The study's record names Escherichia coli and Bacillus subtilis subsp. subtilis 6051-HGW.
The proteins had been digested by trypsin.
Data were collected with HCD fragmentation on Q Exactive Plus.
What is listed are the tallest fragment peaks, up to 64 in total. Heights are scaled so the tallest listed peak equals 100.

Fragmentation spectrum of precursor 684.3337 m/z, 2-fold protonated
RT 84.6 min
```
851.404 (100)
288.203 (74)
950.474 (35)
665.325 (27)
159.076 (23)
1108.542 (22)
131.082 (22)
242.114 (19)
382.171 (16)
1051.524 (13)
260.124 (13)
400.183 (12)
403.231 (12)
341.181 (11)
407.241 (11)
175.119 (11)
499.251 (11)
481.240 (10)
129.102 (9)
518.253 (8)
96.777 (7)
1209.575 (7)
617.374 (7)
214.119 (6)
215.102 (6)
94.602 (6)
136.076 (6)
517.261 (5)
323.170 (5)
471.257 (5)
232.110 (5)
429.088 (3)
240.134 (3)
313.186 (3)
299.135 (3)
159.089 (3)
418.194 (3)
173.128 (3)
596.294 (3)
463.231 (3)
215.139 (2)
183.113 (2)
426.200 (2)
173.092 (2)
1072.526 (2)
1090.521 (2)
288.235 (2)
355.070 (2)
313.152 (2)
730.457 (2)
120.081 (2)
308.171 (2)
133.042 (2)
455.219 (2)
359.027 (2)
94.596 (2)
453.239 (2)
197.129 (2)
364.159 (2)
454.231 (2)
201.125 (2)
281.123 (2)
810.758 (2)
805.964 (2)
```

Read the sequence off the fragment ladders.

The precursor sits at m/z 684.3337 with charge 2+, so the neutral mass is 1366.653 Da.

From a start of water plus a proton (19.018), the y ions read from the C-terminal end:
y1 175.119: +156.101 = R
y2 288.203: +113.084 = L/I
y3 403.231: +115.028 = D
y4 518.253: +115.022 = D
y5 665.325: +147.072 = F
y6 851.404: +186.079 = W
y7 950.474: +99.070 = V
y8 1051.524: +101.050 = T
y9 1108.542: +57.018 = G
MH+ - last y ion: 259.12 = a gap, perhaps C(+57.02) + V, or K + M, or M + Q

b series, N-terminal residue first, counted from a proton (1.007):
b2 159.076: +158.069 = a gap, perhaps A + S, or G + T
b3 260.124: +101.048 = T
b5 418.194: +158.070 = a gap, perhaps A + S, or G + T
b6 517.261: +99.067 = V

Sequence with mass gaps: [gap 158.069]TGTVWFDDLR. Any L could be I.

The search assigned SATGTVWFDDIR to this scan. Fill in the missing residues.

158.069 Da is SA, whose residues add up to 158.069.
Calculated mass 1366.652 Da; observed 1366.653 Da.

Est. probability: 0.99
Peaks accounted for: {"851.404": "y6", "288.203": "y2", "950.474": "y7", "665.325": "y5", "159.076": "b2", "1108.542": "y9", "131.082": "a2", "242.114": "b3-H2O", "1051.524": "y8", "260.124": "b3", "400.183": "b5-H2O", "403.231": "y3", "175.119": "y1", "499.251": "b6-H2O", "518.253": "y4", "517.261": "b6", "299.135": "b4-H2O", "159.089": "immonium W", "418.194": "b5", "173.128": "internal TV-CO", "596.294": "y10-H2O 2+", "183.113": "internal TV-H2O", "173.092": "internal AT", "1090.521": "y9-H2O", "120.081": "immonium F", "201.125": "internal TV"}